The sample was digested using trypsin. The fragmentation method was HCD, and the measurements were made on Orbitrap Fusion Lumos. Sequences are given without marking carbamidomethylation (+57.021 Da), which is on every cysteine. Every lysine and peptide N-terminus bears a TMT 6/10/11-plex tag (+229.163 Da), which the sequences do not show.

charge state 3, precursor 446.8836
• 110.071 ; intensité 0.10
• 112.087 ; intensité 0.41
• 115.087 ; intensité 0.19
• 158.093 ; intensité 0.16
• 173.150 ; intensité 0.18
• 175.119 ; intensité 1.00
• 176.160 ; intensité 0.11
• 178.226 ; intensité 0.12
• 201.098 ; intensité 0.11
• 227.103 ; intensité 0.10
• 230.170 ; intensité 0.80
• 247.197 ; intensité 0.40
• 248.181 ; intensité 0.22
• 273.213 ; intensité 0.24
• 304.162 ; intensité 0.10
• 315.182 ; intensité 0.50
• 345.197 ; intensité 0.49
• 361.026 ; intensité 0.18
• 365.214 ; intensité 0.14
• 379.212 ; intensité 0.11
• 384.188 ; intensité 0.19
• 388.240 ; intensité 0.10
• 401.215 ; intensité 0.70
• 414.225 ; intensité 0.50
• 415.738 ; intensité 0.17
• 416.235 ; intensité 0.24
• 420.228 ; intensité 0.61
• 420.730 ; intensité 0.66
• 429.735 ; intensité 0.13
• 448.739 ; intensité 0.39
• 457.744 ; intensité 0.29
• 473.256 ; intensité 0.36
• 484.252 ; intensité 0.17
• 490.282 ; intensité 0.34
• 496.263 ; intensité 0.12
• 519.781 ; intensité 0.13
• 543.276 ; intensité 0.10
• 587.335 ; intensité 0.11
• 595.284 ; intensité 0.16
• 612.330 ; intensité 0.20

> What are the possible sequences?
DAGRQT(ph)PER (99%)

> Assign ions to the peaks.
112.087: imm R-NH3, 158.093: y(1)-NH3, 175.119: y(1), 227.103: internal PE, 230.170: cleaved tag, 304.162: y(2), 315.182: b(4)++, 345.197: b(1), 379.212: b(5)++, 384.188: y(3)-NH3, 388.240: a(2), 401.215: y(3), 414.225: p-H3PO4+++, 416.235: b(2), 420.730: b(6)-H3PO4++, 448.739: y(8)-H3PO4++, 473.256: b(3), 484.252: y(4)-H3PO4, 612.330: b(4)-NH3

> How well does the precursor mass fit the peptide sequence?
The computed m/z is 446.8837; the error is therefore -0.2 ppm.

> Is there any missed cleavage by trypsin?
The missed-cleavage count is 1, with no cut after R4.

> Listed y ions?
y1, y2 and y3.